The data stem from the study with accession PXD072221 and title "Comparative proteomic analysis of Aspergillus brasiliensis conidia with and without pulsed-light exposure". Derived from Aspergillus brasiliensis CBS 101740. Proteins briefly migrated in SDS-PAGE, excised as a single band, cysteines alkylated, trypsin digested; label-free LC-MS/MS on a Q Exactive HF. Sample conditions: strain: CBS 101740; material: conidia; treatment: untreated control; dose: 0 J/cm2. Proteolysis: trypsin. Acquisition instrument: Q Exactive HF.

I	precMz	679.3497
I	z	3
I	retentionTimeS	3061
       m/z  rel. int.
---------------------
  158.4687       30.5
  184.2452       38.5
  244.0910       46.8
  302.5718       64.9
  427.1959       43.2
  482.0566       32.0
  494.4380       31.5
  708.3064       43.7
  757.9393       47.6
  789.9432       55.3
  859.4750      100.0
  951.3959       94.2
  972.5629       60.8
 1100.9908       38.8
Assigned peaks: 859.4750: b7+ | 951.3959: y8+ | 972.5629: b8+ | 244.0910: internal NE | 708.3064: y6+
ID: RIQYLGQLLNESQASC(cam)R - 90%
Modifications: carbamidomethylation on C16 | Matched intensity: 47% | Backbone bonds with an ion: 4 of 16 | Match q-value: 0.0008 | From protein: Galactokinase (ASPBRDRAFT_125845, A0A1L9UJQ8) | Organism: Aspergillus brasiliensis | Measured neutral mass: 2035.027 Da | Order not shown by the fragments: R1-Q7, N10-E11, S12-R17